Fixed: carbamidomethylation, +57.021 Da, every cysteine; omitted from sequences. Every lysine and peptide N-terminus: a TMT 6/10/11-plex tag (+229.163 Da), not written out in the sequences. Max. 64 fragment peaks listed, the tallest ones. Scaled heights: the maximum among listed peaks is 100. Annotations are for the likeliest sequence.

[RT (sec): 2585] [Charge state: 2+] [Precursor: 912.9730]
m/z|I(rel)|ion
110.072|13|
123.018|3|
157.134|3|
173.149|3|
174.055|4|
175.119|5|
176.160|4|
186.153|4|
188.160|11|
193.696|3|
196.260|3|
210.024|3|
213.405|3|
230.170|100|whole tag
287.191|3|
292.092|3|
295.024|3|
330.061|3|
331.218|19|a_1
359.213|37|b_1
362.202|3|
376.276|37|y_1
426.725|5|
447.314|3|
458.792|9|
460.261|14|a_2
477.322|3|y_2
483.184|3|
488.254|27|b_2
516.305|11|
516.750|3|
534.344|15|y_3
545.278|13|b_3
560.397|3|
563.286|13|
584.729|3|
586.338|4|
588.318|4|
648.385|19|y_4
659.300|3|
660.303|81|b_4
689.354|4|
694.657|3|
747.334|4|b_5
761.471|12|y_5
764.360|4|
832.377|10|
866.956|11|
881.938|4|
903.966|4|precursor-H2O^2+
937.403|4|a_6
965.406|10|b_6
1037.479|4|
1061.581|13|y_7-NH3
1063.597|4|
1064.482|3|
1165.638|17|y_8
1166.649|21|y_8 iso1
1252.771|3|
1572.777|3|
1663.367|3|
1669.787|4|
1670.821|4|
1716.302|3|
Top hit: EEGDSW[+31.9898]VLNGTK (confidence 90%)
Modifications: dioxidation on W6
Molecular formula: C73[13C]8H127N17[15N]2O28
Monoisotopic mass: 1823.9307 Da
Bonds covered: 11 of 11
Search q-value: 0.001
Source protein: Short-chain specific acyl-CoA dehydrogenase, mitochondrial (Acads, Q07417)
Residues: 172-183
Species: Mus musculus
Measured neutral mass: 1823.931 Da

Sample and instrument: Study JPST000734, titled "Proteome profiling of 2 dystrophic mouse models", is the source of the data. Source organism: Mus musculus. Conditions of this sample: strain: C57BL/6 background; material: tibialis anterior muscle; health: mixed: healthy and Duchenne muscular dystrophy models; time: 16 weeks of age; multiplexed genotypes: wild type, mdx, mdx52 (3 mice each); fraction: IEF fraction 09. The proteins had been digested by trypsin. Spectra were acquired by HCD fragmentation; the instrument was Q Exactive.